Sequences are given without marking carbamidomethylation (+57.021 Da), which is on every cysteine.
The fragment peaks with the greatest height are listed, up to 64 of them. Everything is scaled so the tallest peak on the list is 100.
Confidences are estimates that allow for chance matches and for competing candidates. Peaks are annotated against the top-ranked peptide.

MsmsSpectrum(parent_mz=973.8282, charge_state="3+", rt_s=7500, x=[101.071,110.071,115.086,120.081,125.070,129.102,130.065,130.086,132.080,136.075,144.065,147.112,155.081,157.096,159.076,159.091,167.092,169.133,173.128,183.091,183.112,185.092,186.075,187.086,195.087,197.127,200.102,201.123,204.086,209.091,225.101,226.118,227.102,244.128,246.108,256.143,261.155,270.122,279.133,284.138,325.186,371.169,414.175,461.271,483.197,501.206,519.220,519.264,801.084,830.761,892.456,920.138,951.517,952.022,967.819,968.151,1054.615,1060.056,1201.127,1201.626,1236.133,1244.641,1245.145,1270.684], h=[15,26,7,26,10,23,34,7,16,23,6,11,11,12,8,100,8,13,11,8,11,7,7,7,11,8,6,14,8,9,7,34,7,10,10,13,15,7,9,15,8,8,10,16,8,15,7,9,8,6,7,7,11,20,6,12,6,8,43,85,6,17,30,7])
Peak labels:
147.112 → y1+ +K
261.155 → y2+ +N
461.271 → y4+ +SL
1054.615 → y10+
1270.684 → y12+ +SE
951.517 → y18++
1201.127 → y22++
1244.641 → y23++ +S
246.108 → b3+ +SGT
519.220 → b5+ +WS
129.102 → y1-H2O+
130.086 → y1-NH3+
244.128 → y2-NH3+
1236.133 → y23-NH3++
414.175 → b4-H2O+
501.206 → b5-H2O+
967.819 → precursor-H2O+++
968.151 → precursor-NH3+++
325.186 → internal-PQV
371.169 → internal-WSP
519.264 → internal-PQVGH
101.071 → imm Q
110.071 → imm H
159.091 → imm W
952.022 → y18++ 13C
1201.626 → y22++ 13C
1245.145 → y23++ 13C
Peptide call: SGTWSPWSEPQVGHISEGPVQVISLNK
Posterior probability: 0.90
Chemical formula: C131H199N35O41
Monoisotopic mass: 2918.4563 Da
Share of listed intensity explained: 56%
Organism: Brugia malayi
Measured neutral mass: 2918.463 Da
Stretches of unproven order: S1-T3, P6-E9, P10-I15, S16-E17, G18-I23, S24-L25

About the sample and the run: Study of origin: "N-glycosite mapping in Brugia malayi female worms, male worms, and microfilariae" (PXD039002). The biological source of the sample is Brugia malayi. Conditions of this sample: material: microfilariae; time: microfilariae; treatment: PNGase F deglycosylation in 18O water; extract: total tryptic peptides (no enrichment). The digestion used trypsin. MS2 spectra: HCD, acquired on Q Exactive.